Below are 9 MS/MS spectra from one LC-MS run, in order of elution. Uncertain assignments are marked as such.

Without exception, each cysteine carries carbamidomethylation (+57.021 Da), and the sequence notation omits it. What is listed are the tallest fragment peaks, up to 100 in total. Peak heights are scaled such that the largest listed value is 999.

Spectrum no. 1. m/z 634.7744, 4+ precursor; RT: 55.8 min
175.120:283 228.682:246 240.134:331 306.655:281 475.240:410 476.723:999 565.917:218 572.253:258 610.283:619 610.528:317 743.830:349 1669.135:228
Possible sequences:
#1 (-17.03)-QKDNQKPNDHSAAS(+79.97)PQDHYHR | 70%
#2 (-17.03)-QKDNQKPNDHS(+79.97)AASPQDHYHR | 15%
Protein's organism: Caenorhabditis elegans
Assigned peaks for the leading candidate:
| m/z | ion |
|---|---|
| 476.723 | y7++ |
| 610.283 | precursor-H3PO4++++ |
| 475.240 | y3 |
| 743.830 | b14-H3PO4++ |
| 240.134 | b2 |
| 175.120 | y1 |
| 306.655 | y4++ |

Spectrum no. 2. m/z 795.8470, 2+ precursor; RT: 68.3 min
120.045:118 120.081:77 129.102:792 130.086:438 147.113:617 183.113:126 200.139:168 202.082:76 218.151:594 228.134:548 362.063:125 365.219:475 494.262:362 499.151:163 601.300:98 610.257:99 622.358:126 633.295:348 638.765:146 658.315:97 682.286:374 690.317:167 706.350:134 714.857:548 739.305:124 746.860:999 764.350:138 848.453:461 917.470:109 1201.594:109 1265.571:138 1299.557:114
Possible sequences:
#1 INSGGM(+15.99)S(+79.97)PEKEFAK | 99%
Modified residues: oxidation on M6 and phosphorylation on S7 | Protein's organism: Caenorhabditis elegans
Assigned peaks:
| m/z | ion |
|---|---|
| 746.860 | precursor-H3PO4++ |
| 129.102 | y1-H2O |
| 147.113 | y1 |
| 218.151 | y2 |
| 228.134 | b2 |
| 365.219 | y3 |
| 848.453 | y7 |
| 130.086 | y1-NH3 |
| 682.286 | y12++ |
| 494.262 | y4 |
| 633.295 | y12-H3PO4++ |
| 200.139 | a2 |
| 690.317 | y13-H3PO4++ |
| 638.765 | y11++ |
| 1265.571 | y12-H3PO4 |
| 622.358 | y5 |
| 739.305 | y13++ |
| 1299.557 | y12-CH4SO |
| 917.470 | y8-H3PO4 |
| 610.257 | y10++ |
| 120.081 | imm F |
| 202.082 | int(NS) |

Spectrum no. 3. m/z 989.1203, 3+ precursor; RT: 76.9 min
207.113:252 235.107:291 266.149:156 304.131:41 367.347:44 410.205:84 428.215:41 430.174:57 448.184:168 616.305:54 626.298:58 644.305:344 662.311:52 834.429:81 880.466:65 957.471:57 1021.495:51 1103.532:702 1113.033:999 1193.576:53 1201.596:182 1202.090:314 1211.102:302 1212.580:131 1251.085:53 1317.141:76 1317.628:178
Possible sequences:
#1 YASGSPVPS(+79.97)EENSNRVTETTTTTTVTR | 35%
#2 YASGSPVPSEENSNRVT(+79.97)ETTTTTTVTR | 5%
#3 YASGSPVPSEENSNRVTET(+79.97)TTTTTVTR | 5%
#4 YASGSPVPSEENS(+79.97)NRVTETTTTTTVTR | 5%
Assigned peaks for the leading candidate:
| m/z | ion |
|---|---|
| 1103.532 | y20-H3PO4++ |
| 644.305 | b7-H2O |
| 1202.090 | y22-H3PO4++ isotope |
| 235.107 | b2 |
| 207.113 | a2 |
| 1201.596 | y22-H3PO4++ |
| 448.184 | b5-H2O |
| 834.429 | y15++ |
| 1317.141 | y25-H3PO4++ |
| 880.466 | y8 |
| 662.311 | b7 |
| 304.131 | b3-H2O |

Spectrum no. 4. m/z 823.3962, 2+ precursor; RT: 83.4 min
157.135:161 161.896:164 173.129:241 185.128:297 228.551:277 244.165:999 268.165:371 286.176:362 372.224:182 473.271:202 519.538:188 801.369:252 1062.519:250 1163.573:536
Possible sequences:
#1 IATVTTS(+79.97)NSAFTGAPK | 35%
#2 IATVTTSNS(+79.97)AFTGAPK | 30%
#3 IATVTT(+79.97)SNSAFTGAPK | 25%
Protein's organism: Caenorhabditis elegans
Assigned peaks for the leading candidate:
| m/z | ion |
|---|---|
| 244.165 | y2 |
| 1163.573 | y12-H3PO4 |
| 268.165 | b3-H2O |
| 286.176 | b3 |
| 185.128 | b2 |
| 1062.519 | y11-H3PO4 |
| 473.271 | y5 |
| 372.224 | y4 |
| 157.135 | a2 |

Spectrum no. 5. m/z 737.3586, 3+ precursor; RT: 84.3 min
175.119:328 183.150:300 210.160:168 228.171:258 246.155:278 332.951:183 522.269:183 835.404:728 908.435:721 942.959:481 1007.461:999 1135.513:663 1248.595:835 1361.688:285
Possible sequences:
#1 KVPS(+79.97)DNKILQGDGQQFEAR | 99%
Modified residues: phosphorylation on S4 | Protein's organism: Caenorhabditis elegans
Assigned peaks:
| m/z | ion |
|---|---|
| 1007.461 | y9 |
| 1248.595 | y11 |
| 835.404 | y7 |
| 1135.513 | y10 |
| 942.959 | y17-H3PO4++ |
| 175.119 | y1 |
| 1361.688 | y12 |
| 246.155 | y2 |
| 228.171 | b2 |
| 522.269 | y4 |
| 210.160 | b2-H2O |

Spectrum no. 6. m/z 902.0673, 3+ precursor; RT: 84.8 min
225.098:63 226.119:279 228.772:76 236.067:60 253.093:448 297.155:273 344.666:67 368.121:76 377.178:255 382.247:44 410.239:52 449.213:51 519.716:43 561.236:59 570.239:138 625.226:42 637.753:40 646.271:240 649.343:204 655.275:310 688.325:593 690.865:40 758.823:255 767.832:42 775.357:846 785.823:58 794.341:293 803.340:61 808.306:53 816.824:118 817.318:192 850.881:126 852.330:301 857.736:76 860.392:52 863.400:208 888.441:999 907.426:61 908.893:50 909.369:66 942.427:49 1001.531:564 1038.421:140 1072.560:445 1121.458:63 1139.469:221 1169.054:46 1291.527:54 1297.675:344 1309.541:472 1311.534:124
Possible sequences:
#1 DHDQERQETST(+79.97)PQAILSPVDSDR | 75%
#2 DHDQERQETS(+79.97)TPQAILSPVDSDR | 20%
Protein's organism: Caenorhabditis elegans
Assigned peaks for the leading candidate:
| m/z | ion |
|---|---|
| 888.441 | y8 |
| 775.357 | y7 |
| 688.325 | y6 |
| 1001.531 | y9 |
| 1309.541 | b11-H3PO4 |
| 253.093 | b2 |
| 1072.560 | y10 |
| 1297.675 | y12 |
| 655.275 | b11-H3PO4++ |
| 852.330 | b14++ |
| 226.119 | int(PQ) |
| 297.155 | int(PQA) |
| 377.178 | y3 |
| 1139.469 | b9 |
| 649.343 | y12++ |
| 817.318 | b13++ isotope |
| 1038.421 | b8 |
| 570.239 | b9++ |
| 816.824 | b13++ |
| 368.121 | b3 |
| 344.666 | y6++ |
| 909.369 | b7 |
| 1121.458 | b9-H2O |
| 225.098 | a2 |
| 803.340 | b14-H3PO4++ |
| 561.236 | b9-H2O++ |
| 808.306 | b13-NH3++ |
| 410.239 | int(PQAI) |
| 908.893 | b15++ |
| 1169.054 | y20++ |
| 519.716 | b8++ |
| 767.832 | b13-H3PO4++ |
| 625.226 | b5 |
| 690.865 | y13-H3PO4++ |

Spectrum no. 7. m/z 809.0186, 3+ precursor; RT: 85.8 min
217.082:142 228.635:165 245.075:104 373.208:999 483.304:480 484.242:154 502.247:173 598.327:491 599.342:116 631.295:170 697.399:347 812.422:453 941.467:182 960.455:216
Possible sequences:
#1 RNIVDVDEGGNS(+79.97)ESELEEPEK | 80%
#2 RNIVDVDEGGNSES(+79.97)ELEEPEK | 5%
Protein's organism: Caenorhabditis elegans
Assigned peaks for the leading candidate:
| m/z | ion |
|---|---|
| 373.208 | y3 |
| 598.327 | b5 |
| 483.304 | b4 |
| 812.422 | b7 |
| 697.399 | b6 |
| 960.455 | y8 |
| 941.467 | b8 |
| 502.247 | y4 |
| 631.295 | y5 |
| 484.242 | y4-H2O |
| 217.082 | int(ES) |
| 245.075 | int(DE) |

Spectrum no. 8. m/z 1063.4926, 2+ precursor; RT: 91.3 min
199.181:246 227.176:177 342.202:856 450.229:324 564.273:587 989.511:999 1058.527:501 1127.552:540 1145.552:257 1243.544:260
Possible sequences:
#1 LIDLENNASS(+79.97)PNTLNSSTR | 85%
Modified residues: phosphorylation on S10 | Protein's organism: Caenorhabditis elegans
Assigned peaks:
| m/z | ion |
|---|---|
| 989.511 | y9 |
| 342.202 | b3 |
| 564.273 | y5 |
| 1058.527 | y10-H3PO4 |
| 450.229 | y4 |
| 1243.544 | y11 |
| 1145.552 | y11-H3PO4 |
| 199.181 | a2 |
| 227.176 | b2 |

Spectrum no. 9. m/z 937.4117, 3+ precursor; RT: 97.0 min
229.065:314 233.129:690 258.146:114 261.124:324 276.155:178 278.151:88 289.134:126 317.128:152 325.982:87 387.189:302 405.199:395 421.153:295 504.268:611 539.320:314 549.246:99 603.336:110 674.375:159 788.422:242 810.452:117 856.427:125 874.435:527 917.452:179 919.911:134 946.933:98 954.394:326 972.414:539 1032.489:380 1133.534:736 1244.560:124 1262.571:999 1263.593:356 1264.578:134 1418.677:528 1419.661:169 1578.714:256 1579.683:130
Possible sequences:
#1 KIDS(+79.97)LSTM(+15.99)PYCGVETDENAVVEEK | 55%
#2 KIDSLS(+79.97)TM(+15.99)PYCGVETDENAVVEEK | 40%
Protein's organism: Caenorhabditis elegans
Assigned peaks for the leading candidate:
| m/z | ion |
|---|---|
| 1262.571 | y11 |
| 1133.534 | y10 |
| 233.129 | int(PY-CO) |
| 504.268 | y4 |
| 972.414 | b8 |
| 1418.677 | y13 |
| 874.435 | b8-H3PO4 |
| 405.199 | y3 |
| 1032.489 | y9 |
| 954.394 | b8-H2O |
| 261.124 | int(PY) |
| 539.320 | b5-H3PO4 |
| 387.189 | y3-H2O |
| 421.153 | int(PYC) |
| 1578.714 | y14 |
| 788.422 | y7 |
| 917.452 | y8 |
| 276.155 | y2 |
| 674.375 | y6 |
| 317.128 | int(CGV) |
| 919.911 | y16++ |
| 1244.560 | y11-H2O |
| 258.146 | y2-H2O |
| 603.336 | y5 |

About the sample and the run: The sample was obtained from Caenorhabditis elegans. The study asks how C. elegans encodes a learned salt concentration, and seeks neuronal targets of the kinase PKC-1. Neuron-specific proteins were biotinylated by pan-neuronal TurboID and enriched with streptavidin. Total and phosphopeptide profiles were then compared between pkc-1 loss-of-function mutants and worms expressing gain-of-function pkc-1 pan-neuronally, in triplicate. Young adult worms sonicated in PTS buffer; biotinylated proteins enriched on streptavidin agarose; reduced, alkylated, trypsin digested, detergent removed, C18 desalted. Sample details: material: whole animals, neuronal proteins labelled by TurboID; genotype: pan-neuronal pkc-1(A160E) gain of function; pan-neuronal TurboID; time: young adult; extract: streptavidin-enriched proteins, phosphopeptides. Cleaved with trypsin. These are HCD spectra acquired on Q Exactive HF.